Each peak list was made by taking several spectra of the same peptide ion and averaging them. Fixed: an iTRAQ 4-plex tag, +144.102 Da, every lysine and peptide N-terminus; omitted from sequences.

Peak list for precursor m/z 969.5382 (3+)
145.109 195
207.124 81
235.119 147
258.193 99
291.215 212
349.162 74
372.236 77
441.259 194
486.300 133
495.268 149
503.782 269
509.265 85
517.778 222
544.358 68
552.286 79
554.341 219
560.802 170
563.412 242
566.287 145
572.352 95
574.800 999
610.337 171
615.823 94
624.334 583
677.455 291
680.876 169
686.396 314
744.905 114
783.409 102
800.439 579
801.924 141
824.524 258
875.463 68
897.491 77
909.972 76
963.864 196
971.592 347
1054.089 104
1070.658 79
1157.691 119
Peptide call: LNSLNNPHNVLQNFSVFFNKK (almost certain, 99%)
Monoisotopic mass: 2905.5928 Da
Matched intensity: 89%
Backbone bonds with an ion: 19 of 20
Organism: Plasmodium falciparum
Explained peaks:
ion	m/z
whole tag	145.109
internal-PH-CO	207.124
internal-PH	235.119
b1	258.193
y1	291.215
internal-NPH	349.162
b2	372.236
b3-H2O	441.259
y5++	486.300
b8-NH3++	509.265
b8++	517.778
a4	544.358
b4-H2O	554.341
y2	563.412
b9-NH3++	566.287
b4	572.352
b9++	574.800
b10-NH3++	615.823
b10++	624.334
y3	677.455
b11++	680.876
b5	686.396
b12++	744.905
b6-NH3	783.409
b6	800.439
b13++	801.924
y4	824.524
b14++	875.463
b7	897.491
b15-H2O++	909.972
parent-NH3+++	963.864
y5	971.592
y15++	1054.089
y6	1070.658
y7	1157.691

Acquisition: Sample: Plasmodium falciparum. Fragmentation technique: HCD.